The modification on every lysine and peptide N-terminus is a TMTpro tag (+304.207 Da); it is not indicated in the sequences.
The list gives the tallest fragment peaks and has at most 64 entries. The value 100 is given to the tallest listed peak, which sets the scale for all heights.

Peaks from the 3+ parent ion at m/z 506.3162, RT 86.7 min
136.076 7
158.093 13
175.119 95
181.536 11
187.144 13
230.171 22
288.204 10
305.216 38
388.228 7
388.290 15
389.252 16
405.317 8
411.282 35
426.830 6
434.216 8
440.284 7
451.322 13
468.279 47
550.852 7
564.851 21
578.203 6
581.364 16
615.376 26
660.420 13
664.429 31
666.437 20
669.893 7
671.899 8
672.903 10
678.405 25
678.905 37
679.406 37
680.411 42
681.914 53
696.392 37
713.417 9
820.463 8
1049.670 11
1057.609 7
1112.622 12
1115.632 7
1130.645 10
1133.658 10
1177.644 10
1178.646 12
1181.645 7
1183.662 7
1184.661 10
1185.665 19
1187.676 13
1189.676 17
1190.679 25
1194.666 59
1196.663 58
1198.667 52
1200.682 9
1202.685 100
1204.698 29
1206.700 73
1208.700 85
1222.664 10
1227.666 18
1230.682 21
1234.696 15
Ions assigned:
136.076: immonium Y
158.093: y1-NH3
175.119: y1
288.204: y2
305.216: intact tag
389.252: y3
411.282: y4^2
440.284: a1
468.279: b1
564.851: b4^2
581.364: b2
615.376: b5^2
696.392: b3
1049.670: y6
Sequence: YIDKTIR - secure
Modifications: only the fixed ones
Calculated mass: 1515.9270 Da
Mass error: -0.2 ppm
Explained intensity: 25%
Backbone bonds with an ion: 6 of 6
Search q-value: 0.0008
Source protein: U6 snRNA-associated Sm-like protein LSm7 (Lsm7, Q9CQQ8)
Location: 18-24
Protein's organism: Mus musculus
Measured neutral mass: 1515.927 Da
Residues whose order the peaks leave open: none

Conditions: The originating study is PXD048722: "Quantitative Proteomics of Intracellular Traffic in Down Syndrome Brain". The analysed material came from Mus musculus. The sample was digested using trypsin. Spectrometer: Orbitrap Fusion.